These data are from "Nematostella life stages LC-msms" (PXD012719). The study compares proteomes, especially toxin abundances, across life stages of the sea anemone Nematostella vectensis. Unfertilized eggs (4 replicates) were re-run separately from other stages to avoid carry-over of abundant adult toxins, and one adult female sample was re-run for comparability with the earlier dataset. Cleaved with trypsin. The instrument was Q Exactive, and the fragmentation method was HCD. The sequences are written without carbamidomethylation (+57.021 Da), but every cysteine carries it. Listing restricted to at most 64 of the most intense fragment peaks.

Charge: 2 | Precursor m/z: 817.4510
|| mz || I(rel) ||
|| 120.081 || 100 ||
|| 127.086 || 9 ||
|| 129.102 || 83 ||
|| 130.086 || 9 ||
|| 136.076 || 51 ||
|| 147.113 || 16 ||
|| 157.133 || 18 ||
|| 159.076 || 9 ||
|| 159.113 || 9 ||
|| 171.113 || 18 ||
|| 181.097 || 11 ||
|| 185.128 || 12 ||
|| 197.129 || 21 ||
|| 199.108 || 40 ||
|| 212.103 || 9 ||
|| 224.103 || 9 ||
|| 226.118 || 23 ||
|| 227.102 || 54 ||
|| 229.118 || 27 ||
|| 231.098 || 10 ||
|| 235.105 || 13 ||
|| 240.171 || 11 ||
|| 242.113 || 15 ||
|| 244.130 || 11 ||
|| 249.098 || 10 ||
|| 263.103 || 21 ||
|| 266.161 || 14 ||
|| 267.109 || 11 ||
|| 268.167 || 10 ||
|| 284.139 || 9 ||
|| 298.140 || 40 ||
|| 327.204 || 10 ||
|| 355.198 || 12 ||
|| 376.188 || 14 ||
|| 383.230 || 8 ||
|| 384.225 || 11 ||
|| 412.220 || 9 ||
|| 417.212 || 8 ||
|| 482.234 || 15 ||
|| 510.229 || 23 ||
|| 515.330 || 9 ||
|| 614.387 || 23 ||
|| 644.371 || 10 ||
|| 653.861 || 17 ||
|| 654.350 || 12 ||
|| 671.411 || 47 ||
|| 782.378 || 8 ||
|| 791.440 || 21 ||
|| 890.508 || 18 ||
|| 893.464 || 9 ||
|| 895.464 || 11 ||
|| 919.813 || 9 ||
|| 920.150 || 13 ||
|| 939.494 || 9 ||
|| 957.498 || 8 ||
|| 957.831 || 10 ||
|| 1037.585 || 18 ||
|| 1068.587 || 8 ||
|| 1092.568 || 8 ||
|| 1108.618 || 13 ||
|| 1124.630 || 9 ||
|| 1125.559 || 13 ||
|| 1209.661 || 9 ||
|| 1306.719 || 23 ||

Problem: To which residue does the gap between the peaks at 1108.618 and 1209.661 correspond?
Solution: Between the peaks lies a gap of 101.043, matching threonine (T), for which the residue mass is 101.048.

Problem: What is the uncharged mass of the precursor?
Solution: 1632.887 Da; that is (m/z − 1.00728) times 2.

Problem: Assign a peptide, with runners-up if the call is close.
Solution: IDVPTAFVFEGVALR, almost certain, 99%

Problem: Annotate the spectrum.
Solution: 120.08 (imm(F)), 229.12 (b2), 1306.72 (y12), 791.44 (y7), 890.51 (y8), 1037.59 (y9), 653.86 (y12^2), 376.19 (int(VFE)), 1108.62 (y10), 644.37 (y6), 515.33 (y5), 1209.66 (y11), 417.21 (int(PTAF))